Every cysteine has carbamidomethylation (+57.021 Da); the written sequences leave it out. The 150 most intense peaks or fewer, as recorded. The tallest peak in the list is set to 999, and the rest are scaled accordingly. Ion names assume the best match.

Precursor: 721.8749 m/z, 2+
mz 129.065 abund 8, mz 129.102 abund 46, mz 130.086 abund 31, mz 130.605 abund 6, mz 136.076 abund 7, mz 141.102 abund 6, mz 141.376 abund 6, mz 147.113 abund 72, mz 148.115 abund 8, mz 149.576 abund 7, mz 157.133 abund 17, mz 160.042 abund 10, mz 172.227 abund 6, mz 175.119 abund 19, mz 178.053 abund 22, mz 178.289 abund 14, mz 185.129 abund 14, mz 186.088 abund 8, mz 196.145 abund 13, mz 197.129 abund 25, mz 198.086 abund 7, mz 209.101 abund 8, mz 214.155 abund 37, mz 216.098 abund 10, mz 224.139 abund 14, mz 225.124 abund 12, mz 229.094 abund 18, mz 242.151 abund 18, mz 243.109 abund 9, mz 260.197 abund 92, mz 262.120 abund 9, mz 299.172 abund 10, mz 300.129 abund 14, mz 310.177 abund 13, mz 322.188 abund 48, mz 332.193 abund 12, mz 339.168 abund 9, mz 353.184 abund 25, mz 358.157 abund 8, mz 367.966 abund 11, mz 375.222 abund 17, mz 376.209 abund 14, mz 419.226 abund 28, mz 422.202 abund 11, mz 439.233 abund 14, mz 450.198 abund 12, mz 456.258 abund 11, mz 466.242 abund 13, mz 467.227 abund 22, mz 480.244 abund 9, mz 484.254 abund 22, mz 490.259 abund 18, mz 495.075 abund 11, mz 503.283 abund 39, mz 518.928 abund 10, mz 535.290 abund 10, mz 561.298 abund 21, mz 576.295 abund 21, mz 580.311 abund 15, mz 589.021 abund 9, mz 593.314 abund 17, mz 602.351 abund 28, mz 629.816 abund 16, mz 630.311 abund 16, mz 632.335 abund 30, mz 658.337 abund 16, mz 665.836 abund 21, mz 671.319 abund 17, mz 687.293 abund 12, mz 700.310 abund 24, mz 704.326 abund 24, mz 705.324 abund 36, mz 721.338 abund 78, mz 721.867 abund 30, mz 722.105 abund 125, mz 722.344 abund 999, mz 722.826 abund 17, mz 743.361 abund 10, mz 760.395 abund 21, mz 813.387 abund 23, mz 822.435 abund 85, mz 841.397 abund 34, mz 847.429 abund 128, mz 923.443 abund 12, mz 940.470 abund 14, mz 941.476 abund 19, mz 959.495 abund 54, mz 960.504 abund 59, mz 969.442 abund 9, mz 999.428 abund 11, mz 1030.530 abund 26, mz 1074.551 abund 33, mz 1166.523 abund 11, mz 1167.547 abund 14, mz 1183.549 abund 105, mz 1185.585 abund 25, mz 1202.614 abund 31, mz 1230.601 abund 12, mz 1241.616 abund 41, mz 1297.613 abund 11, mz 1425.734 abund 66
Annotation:
y1-H2O	129.102
y1-NH3	130.086
Imm-Y	136.076
y1	147.113
y1 13C	148.115
a2	157.133
b2	185.129
y2	260.197
b3	299.172
int. ANN	300.129
y3	375.222
a5	456.258
b5-H2O	466.242
b5-NH3	467.227
b5	484.254
y5	503.283
y6	602.351
y12²⁺	629.816
y8	822.435
b8	841.397
b9-NH3	923.443
b9	940.470
y9-H2O	941.476
y9	959.495
y9 13C	960.504
y10	1030.530
b12-NH3	1166.523
b12	1183.549
Peptide call: LANNAHGYVGADLK
Match probability: 99%
PTMs: none
Formula: C63H99N19O20
Intensity explained: 26%
Species: Mus musculus
Neutral mass: 1441.735 Da

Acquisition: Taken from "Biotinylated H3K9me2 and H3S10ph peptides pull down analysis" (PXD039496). The sample under study is from Mus musculus. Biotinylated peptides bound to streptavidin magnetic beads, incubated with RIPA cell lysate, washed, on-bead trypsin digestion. Conditions of this sample: strain: EGFP-SSC cell line; material: spermatogonial stem cell lysate; treatment: H3K9me2 peptide bait; time: 48 h differentiation co-culture; extract: biotin-streptavidin peptide pull-down, on-bead digest. Protein cleavage by trypsin. Note that the instrument was Orbitrap Fusion Lumos. The software merged each recognised isotope cluster into one peak at charge 1.